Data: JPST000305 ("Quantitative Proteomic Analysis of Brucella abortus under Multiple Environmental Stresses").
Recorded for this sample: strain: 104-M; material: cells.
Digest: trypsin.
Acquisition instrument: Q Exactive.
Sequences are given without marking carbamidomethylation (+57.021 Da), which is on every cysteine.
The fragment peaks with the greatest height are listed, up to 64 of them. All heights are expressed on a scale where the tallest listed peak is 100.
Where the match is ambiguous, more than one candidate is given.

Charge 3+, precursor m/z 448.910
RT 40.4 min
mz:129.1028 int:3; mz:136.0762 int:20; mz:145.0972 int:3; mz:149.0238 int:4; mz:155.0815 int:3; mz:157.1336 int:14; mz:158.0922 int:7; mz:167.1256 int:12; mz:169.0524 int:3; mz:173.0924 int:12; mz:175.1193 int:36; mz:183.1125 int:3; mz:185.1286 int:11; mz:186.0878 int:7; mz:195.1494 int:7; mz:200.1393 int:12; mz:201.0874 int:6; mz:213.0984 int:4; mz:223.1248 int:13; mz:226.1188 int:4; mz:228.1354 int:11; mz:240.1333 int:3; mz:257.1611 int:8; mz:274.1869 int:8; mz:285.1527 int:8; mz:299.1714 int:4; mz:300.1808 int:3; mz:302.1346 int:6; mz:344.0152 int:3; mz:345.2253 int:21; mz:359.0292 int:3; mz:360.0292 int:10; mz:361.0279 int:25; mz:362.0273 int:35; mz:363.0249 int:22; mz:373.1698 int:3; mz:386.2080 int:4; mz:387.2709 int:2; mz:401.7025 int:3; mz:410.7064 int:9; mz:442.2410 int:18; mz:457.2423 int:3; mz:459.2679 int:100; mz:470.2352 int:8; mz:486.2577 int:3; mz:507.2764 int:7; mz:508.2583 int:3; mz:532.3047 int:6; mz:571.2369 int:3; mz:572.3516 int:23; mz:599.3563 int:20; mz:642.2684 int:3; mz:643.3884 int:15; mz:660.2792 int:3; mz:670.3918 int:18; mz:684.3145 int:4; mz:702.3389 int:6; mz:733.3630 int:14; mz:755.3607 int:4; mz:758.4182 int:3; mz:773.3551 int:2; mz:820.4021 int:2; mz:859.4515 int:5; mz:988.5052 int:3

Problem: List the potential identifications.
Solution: IATAETDAINAVR
Probability: 99%

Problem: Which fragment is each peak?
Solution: y4 (459.2679), y1 (175.1193), y5 (572.3516), y3 (345.2253), y4-NH3 (442.2410), y6 (643.3884), a2 (157.1336), internal-IN-CO (200.1393), internal-AT (173.0924), b2 (185.1286), internal-IN (228.1354), y2-NH3 (257.1611), y2 (274.1869), y1-NH3 (158.0922), internal-NA (186.0878), internal-TAE (302.1346), internal-AE (201.0874), b7 (702.3389), b7-H2O (684.3145), internal-AIN (299.1714), b8-H2O (755.3607), internal-AT-CO (145.0972), y7 (758.4182), internal-ATAE (373.1698), b5 (486.2577), internal-AT-H2O (155.0815), y9 (988.5052)